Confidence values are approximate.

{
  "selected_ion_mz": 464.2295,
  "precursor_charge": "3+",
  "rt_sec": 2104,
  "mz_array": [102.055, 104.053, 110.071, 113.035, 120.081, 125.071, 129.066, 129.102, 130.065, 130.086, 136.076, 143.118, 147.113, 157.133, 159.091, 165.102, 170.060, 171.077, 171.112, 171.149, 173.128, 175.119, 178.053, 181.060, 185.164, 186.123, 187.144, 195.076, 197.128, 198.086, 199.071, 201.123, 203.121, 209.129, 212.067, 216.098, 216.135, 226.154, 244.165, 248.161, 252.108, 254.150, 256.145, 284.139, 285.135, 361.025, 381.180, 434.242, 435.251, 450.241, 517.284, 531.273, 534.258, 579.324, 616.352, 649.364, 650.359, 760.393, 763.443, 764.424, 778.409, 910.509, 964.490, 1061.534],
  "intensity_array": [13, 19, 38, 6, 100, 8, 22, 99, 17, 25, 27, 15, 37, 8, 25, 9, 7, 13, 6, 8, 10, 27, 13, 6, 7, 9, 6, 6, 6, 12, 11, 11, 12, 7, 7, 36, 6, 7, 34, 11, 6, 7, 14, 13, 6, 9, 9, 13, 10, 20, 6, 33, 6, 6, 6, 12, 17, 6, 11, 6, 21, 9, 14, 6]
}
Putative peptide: TNNPWESKWTK
Conf.: confident
PTMs: none
Elemental formula: C63H91N17O19
Calculated mass: 1389.6677 Da
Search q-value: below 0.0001
Species: Rattus norvegicus
Measured neutral mass: 1389.667 Da
Matched peaks: 102.055 -> imm E, 129.102 -> y(1)-H2O+, 130.086 -> y(1)-NH3+, 147.113 -> y(1)+, 159.091 -> imm W, 198.086 -> b(2)-H2O+, 199.071 -> b(2)-NH3+, 216.098 -> b(2)+, 248.161 -> y(2)+, 434.242 -> y(3)+, 531.273 -> y(8)++, 649.364 -> y(5)+, 760.393 -> y(6)-H2O+, 778.409 -> y(6)+, 964.490 -> y(7)+, 1061.534 -> y(8)+
Apparently also in the isolation window: MVNHFIAEFKR [z=3] - 175.119 -> y(1)+, 579.324 -> y(4)+, 650.359 -> y(5)+, 763.443 -> y(6)+, 910.509 -> y(7)+

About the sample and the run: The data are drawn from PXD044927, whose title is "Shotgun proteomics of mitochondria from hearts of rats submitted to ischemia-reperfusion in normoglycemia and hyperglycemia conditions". The sample under study is from Rattus norvegicus. Proteins were digested with trypsin. Acquisition was done on Q Exactive HF.